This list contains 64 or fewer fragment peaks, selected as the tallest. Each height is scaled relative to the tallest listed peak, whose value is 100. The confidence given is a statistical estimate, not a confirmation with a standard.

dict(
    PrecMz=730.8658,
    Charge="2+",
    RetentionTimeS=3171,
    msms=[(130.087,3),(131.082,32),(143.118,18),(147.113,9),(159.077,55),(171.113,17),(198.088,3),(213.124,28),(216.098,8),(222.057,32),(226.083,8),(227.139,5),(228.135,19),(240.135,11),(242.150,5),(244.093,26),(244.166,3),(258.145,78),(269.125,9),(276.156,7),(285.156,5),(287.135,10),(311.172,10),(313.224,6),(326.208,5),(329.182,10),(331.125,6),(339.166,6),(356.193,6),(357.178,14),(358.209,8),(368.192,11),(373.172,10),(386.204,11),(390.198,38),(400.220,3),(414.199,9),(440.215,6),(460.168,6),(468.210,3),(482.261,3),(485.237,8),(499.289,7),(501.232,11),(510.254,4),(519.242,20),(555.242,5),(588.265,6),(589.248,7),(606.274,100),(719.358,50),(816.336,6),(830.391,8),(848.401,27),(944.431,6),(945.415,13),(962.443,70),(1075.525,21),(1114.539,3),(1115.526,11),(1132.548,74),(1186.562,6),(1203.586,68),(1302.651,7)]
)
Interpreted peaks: {"y1+": 147.113, "y2+": 276.156, "y3+": 390.198, "y4+": 519.242, "y5+": 606.274, "y6+": 719.358, "y7+": 848.401, "y8+": 962.443, "y9+": 1075.525, "y10+": 1132.548, "y11+": 1203.586, "y12+": 1302.651, "b2+": 159.077, "b3+": 258.145, "b4+": 329.182, "b5+": 386.204, "b6+": 499.289, "y1-NH3+": 130.087, "y3-NH3+": 373.172, "y4-H2O+": 501.232, "y5-H2O+": 588.265, "y5-NH3+": 589.248, "y7-H2O+": 830.391, "y8-H2O+": 944.431, "y8-NH3+": 945.415, "y10-H2O+": 1114.539, "y10-NH3+": 1115.526, "y11-NH3+": 1186.562, "b3-H2O+": 240.135, "b4-H2O+": 311.172, "b5-H2O+": 368.192, "a2+": 131.082, "a5+": 358.209, "int(AV-CO)": 143.118, "int(AV)": 171.113, "int(NE-CO)": 216.098, "int(NE-H2O)": 226.083, "int(LN)": 228.135, "int(AVA)": 242.150, "int(NE)": 244.093, "int(GLN)": 285.156, "int(SEN)": 331.125, "int(LNE-H2O)": 339.166, "int(AGLN)": 356.193, "int(LNE)": 357.178, "int(GLNE)": 414.199, "int(SENE)": 460.168}
Proposed peptides: {"SAVAGLNEISENEK": "secure"}
PTMs: none | Calculated monoisotopic mass: 1459.7155 Da | Intensity explained: 87% | Bonds covered: 12 of 13 | Source protein: UTP--glucose-1-phosphate uridylyltransferase (KK1_029960, A0A151S0L7) | Position in protein: 13-26

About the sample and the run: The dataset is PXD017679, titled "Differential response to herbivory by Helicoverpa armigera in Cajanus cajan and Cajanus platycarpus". The sample analysed here came from Cajanus cajan. Leaf proteomes of pod borer susceptible Cajanus cajan and resistant wild relative Cajanus platycarpus are compared after Helicoverpa armigera herbivory. The design likely includes control and herbivore-fed leaves at time points such as 96 h. Experimental condition: material: leaf. For digestion, trypsin was used. Spectra from Q Exactive HF.